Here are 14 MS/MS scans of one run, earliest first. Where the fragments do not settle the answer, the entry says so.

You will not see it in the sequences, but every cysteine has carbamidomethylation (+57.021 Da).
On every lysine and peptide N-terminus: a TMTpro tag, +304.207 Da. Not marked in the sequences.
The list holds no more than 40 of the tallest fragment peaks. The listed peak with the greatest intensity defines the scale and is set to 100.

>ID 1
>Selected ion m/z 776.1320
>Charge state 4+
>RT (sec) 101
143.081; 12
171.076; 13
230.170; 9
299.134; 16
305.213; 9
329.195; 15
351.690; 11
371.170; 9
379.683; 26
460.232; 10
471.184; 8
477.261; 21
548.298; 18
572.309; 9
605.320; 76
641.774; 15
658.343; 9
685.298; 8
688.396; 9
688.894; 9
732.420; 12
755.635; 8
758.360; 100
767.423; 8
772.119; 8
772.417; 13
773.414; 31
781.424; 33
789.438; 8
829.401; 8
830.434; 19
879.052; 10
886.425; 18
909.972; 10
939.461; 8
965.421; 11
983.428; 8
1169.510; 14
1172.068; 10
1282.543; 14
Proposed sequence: GDAGPAGP(+15.99)KGEP(+15.99)GSPGENGAP(+15.99)GQMGPR
Confidence: 0.25
Not ruled out: GDAGPAGP(+15.99)KGEPGSP(+15.99)GENGAP(+15.99)GQMGPR - 0.10
Peak labels for the leading candidate: 143.081 (internal GP(+15.99)-CO) | 171.076 (internal GP(+15.99)) | 299.134 (internal P(+15.99)GQ) | 305.213 (intact tag) | 329.195 (y3) | 371.170 (y7-NH3 2+) | 379.683 (y7 2+) | 460.232 (y4) | 477.261 (b2) | 548.298 (b3) | 605.320 (b4) | 688.396 (b9 2+) | 688.894 (b9 2+ isotope) | 732.420 (internal P(+15.99)KGE) | 758.360 (y7) | 772.417 (b11-H2O 2+) | 773.414 (b6) | 781.424 (b11 2+) | 829.401 (y8) | 830.434 (b7) | 886.425 (y9) | 909.972 (b14 2+) | 983.428 (y10-NH3) | 1169.510 (y12-NH3)

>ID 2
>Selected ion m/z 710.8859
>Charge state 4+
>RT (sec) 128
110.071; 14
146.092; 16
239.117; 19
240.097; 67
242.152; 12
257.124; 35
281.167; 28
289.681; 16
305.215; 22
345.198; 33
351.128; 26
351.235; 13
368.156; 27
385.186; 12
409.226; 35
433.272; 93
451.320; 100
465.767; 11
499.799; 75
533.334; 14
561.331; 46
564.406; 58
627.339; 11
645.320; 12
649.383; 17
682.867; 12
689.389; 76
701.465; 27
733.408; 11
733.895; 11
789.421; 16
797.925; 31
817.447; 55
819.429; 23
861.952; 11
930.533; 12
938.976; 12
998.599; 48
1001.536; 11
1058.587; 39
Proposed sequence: QQQQLQQQQQ(+0.98)RDPEAHIK
Confidence: 0.25
Not ruled out: QQQQLQQQQ(+0.98)QRDPEAHIK - 0.25; QQQQLQQQ(+0.98)QQRDPEAHIK - 0.20; QQQQLQQ(+0.98)QQQRDPEAHIK - 0.15
Peak labels for the leading candidate: 110.071 (imm. H) | 242.152 (internal QL) | 257.124 (internal QQ) | 305.215 (intact tag) | 351.235 (y3 2+) | 433.272 (b1) | 451.320 (y1) | 499.799 (y6 2+) | 533.334 (a2) | 561.331 (b2) | 564.406 (y2) | 689.389 (b3) | 701.465 (y3) | 817.447 (b4) | 819.429 (y11-NH3 2+) | 930.533 (b5) | 998.599 (y6) | 1058.587 (b6)

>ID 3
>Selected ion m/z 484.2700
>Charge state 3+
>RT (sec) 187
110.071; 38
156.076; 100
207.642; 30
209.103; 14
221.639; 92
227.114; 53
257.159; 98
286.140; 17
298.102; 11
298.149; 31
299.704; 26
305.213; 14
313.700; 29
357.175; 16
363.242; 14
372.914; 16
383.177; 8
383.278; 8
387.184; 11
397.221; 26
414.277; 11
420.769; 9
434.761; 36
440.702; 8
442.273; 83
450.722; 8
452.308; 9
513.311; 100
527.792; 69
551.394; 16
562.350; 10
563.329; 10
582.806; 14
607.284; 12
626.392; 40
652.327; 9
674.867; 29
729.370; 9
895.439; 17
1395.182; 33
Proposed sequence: HALLEADVAAH
Confidence: 0.99
Peak labels: 110.071 (imm. H) | 156.076 (y1) | 209.103 (y2-H2O) | 221.639 (b1 2+) | 227.114 (y2) | 257.159 (b2 2+) | 286.140 (internal ADV) | 298.149 (y3) | 305.213 (intact tag) | 313.700 (b3 2+) | 357.175 (internal ADVA) | 397.221 (y4) | 414.277 (a1) | 434.761 (b5 2+) | 442.273 (b1) | 513.311 (b2) | 527.792 (b7 2+) | 626.392 (b3)

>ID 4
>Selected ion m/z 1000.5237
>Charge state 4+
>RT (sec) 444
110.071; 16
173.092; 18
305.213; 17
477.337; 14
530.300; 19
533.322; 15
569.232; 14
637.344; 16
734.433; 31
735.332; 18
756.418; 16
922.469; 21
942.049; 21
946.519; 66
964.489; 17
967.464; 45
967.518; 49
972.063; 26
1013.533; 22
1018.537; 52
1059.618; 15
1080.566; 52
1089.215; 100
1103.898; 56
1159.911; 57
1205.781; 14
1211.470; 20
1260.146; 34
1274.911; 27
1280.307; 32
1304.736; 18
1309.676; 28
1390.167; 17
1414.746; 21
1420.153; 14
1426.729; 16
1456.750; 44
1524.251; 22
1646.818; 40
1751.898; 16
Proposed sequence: IDDPTDSKPEDWDKPEHIPDPDAK plus a sodium ion in place of a proton (+21.982 Da), site not determined
Confidence: 0.35
Peak labels: 110.071 (imm. H) | 305.213 (intact tag) | 530.300 (y7 2+) | 533.322 (b2) | 734.433 (y4) | 922.469 (b11 2+) | 946.519 (y6) | 1013.533 (y18 3+) | 1018.537 (b18 3+) | 1059.618 (y7) | 1089.215 (b20 3+) | 1159.911 (b22 3+) | 1260.146 (y16 2+)

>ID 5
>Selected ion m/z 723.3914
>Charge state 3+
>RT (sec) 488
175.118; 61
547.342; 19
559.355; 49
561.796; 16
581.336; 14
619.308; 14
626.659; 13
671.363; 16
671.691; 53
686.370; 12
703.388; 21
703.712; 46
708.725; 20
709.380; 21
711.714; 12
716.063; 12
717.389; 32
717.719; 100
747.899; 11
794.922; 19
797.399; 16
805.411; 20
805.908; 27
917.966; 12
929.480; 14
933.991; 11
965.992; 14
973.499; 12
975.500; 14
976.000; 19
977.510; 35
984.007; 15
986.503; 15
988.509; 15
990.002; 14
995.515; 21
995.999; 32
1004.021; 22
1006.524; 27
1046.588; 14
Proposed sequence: LEVERDNLAQDLATVR, carrying a sodium ion in place of a proton (+21.982 Da) at an undetermined site
Confidence: 0.35
Peak labels: 175.118 (y1) | 547.342 (b2) | 559.355 (y5) | 561.796 (y10 2+) | 619.308 (y11 2+) | 717.389 (precursor-H2O 3+) | 717.719 (precursor-NH3 3+) | 805.411 (b11 2+) | 805.908 (b11 2+ isotope) | 988.509 (b15-H2O 2+) | 1046.588 (b6)

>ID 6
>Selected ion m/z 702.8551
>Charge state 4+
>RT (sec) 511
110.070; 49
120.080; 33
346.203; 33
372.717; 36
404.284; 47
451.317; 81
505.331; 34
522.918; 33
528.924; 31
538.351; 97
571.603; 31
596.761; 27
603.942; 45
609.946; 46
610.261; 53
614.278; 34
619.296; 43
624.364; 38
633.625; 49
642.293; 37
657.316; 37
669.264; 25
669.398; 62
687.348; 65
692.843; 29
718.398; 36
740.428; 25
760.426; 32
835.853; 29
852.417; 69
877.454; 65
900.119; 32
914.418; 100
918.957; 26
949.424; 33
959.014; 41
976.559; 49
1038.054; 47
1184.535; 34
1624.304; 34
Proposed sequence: VTGEADVEFATHEDAVAAM(+15.99)AK + a sodium ion in place of a proton (+21.982 Da) (site open)
Confidence: 0.40
Peak labels: 110.070 (imm. H) | 120.080 (imm. F) | 404.284 (b1) | 451.317 (y1) | 505.331 (b2) | 669.398 (y3) | 692.843 (y10 2+) | 740.428 (y4) | 852.417 (y13 2+) | 877.454 (b6) | 914.418 (b14 2+)

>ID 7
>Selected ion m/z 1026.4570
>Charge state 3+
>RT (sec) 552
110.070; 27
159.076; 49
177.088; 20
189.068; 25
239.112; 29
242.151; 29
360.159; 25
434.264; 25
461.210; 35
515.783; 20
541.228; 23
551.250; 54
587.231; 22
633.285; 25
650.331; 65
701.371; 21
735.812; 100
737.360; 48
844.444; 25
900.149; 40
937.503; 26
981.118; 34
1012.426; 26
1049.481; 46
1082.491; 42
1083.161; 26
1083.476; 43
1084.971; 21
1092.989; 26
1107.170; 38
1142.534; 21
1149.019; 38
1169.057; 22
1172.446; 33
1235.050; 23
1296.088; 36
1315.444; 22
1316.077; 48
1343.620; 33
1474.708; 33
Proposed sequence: ESESCDCLQGFQLTHSLGGGTGSGMGT
Confidence: 0.90
Peak labels: 110.070 (imm. H) | 159.076 (y2-H2O) | 177.088 (y2) | 434.264 (b1) | 461.210 (internal QGFQ) | 650.331 (b3) | 737.360 (b4) | 1012.426 (b6) | 1082.491 (y22-NH3 2+) | 1083.476 (b16-H2O 2+) | 1149.019 (b17 2+) | 1172.446 (b7)

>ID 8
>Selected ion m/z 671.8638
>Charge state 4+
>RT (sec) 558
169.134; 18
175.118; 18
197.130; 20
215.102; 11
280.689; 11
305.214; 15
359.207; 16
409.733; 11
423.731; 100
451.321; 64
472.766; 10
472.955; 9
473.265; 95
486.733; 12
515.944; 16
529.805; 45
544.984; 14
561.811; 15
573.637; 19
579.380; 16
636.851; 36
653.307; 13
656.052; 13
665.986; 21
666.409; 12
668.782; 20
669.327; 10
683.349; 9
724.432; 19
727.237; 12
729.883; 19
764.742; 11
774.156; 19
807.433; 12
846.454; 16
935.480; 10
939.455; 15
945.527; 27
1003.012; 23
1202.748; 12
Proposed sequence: no peptide assigned

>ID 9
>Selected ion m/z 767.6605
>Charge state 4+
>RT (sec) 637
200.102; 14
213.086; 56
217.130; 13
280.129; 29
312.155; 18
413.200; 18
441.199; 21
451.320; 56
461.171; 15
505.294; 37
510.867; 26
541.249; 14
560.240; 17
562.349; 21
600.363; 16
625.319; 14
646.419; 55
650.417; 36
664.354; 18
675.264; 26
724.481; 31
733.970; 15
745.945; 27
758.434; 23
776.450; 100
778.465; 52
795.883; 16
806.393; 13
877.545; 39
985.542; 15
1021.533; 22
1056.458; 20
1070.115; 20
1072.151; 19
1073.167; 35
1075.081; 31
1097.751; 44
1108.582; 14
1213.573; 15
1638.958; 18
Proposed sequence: AEVTAPDVEVSLPSM(+15.99)EVDVQAQK with an M+1 precursor
Confidence: 0.55
Not ruled out: AEVTAP(+15.99)DVEVSLPSMEVDVQAQK with an M+1 precursor - 0.15; AEVTAPDVEVSLP(+15.99)SMEVDVQAQK with an M+1 precursor - 0.15
Peak labels for the leading candidate: 312.155 (internal PDV) | 441.199 (internal PDVE) | 451.320 (y1) | 461.171 (internal PSM(+15.99)E) | 505.294 (b2) | 560.240 (internal PSM(+15.99)EV) | 562.349 (y2-NH3) | 650.417 (y3) | 675.264 (internal PSM(+15.99)EVD) | 758.434 (b5-H2O) | 776.450 (b5) | 877.545 (y5)

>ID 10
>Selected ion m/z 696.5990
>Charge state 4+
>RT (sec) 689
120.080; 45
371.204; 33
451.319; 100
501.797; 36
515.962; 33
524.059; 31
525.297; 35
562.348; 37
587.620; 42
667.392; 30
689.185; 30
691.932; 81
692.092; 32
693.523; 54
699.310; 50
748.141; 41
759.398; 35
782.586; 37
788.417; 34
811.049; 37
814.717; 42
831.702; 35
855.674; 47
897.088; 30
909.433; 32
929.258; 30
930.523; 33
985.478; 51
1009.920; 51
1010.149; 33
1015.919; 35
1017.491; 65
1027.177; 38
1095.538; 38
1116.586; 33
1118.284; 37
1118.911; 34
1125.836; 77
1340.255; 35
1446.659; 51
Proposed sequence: GYFSEEMN(+0.98)RVLADPSDDTK
Confidence: 0.50
Peak labels: 120.080 (imm. F) | 371.204 (internal N(+0.98)RV) | 451.319 (y1) | 525.297 (b2) | 667.392 (y3) | 692.092 (precursor-H2O 4+) | 759.398 (b4) | 909.433 (b13 2+) | 1017.491 (b6)

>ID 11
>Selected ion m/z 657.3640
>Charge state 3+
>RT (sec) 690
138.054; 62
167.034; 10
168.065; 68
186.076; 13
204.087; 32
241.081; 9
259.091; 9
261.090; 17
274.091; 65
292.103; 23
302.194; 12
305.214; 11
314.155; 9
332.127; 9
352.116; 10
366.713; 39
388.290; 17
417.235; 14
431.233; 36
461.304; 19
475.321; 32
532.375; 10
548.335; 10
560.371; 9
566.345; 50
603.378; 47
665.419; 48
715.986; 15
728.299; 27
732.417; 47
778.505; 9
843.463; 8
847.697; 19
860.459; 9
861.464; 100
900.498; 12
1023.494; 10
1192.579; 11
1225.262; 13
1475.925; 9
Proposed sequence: GIQEEMEALVKD
Confidence: 0.99
Peak labels: 305.214 (intact tag) | 332.127 (internal MEA) | 475.321 (b2) | 548.335 (y2-H2O) | 566.345 (y2) | 603.378 (b3) | 665.419 (y3) | 732.417 (b4) | 778.505 (y4) | 843.463 (b5-H2O) | 861.464 (b5) | 1192.579 (b8)

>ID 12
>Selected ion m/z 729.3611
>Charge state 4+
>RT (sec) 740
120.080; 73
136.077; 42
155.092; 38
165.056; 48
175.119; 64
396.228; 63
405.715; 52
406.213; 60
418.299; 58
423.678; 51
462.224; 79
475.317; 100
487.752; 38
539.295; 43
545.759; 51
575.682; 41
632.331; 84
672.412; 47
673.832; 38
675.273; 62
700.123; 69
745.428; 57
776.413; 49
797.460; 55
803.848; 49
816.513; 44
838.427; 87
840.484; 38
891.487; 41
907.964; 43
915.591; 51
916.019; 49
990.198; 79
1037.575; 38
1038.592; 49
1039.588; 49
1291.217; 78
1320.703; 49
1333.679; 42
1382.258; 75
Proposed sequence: LNEDM(+15.99)ACSVAGITSDANVLTNELR with an M+1 precursor
Confidence: 0.60
Peak labels: 175.119 (y1) | 418.299 (b1) | 632.331 (y5) | 745.428 (y6) | 776.413 (b4)

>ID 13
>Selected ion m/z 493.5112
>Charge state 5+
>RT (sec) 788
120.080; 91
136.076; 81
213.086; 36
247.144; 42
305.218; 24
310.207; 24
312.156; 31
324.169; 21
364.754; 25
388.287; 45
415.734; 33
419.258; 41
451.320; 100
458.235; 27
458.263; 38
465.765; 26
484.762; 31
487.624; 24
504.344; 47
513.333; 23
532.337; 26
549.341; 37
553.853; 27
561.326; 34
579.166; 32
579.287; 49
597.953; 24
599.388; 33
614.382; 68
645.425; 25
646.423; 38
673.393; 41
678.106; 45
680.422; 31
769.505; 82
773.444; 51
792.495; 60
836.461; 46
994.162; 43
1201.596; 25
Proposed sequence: NILFVITKPDVYK with an M+1 precursor
Confidence: 0.99
Peak labels: 120.080 (imm. F) | 136.076 (imm. Y) | 312.156 (internal PDV) | 419.258 (b1) | 451.320 (y1) | 504.344 (a2) | 532.337 (b2) | 614.382 (y2) | 645.425 (b3) | 646.423 (b3 isotope) | 769.505 (b8 2+) | 792.495 (b4)

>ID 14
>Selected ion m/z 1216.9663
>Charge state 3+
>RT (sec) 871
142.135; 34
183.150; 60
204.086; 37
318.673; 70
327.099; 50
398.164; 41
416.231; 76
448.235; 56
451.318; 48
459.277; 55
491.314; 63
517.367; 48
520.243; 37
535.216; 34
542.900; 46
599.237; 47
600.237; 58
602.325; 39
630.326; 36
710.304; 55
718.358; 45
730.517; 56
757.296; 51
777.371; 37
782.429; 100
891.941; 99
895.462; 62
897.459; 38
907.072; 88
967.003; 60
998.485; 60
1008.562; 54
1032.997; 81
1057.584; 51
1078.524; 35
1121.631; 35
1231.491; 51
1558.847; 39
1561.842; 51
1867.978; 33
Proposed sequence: SSSSELLLTGPGAEEDPLPLIVQDQYVQEAR with an M+3 precursor
Confidence: 0.60
Peak labels: 602.325 (y5) | 895.462 (b6) | 998.485 (y17-NH3 2+) | 1008.562 (b7) | 1121.631 (b8) | 1558.847 (y13)

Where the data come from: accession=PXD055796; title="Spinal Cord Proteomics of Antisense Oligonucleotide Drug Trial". Taxon: Homo sapiens. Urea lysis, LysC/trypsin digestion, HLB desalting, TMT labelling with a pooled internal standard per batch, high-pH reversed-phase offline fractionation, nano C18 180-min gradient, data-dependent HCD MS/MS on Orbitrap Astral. Sample conditions: run type: fraction series; material: spinal cord tissue; extract: high-pH reversed-phase peptide fraction; fraction: 58. Protease: trypsin. Run on Orbitrap Astral, fragmented with HCD.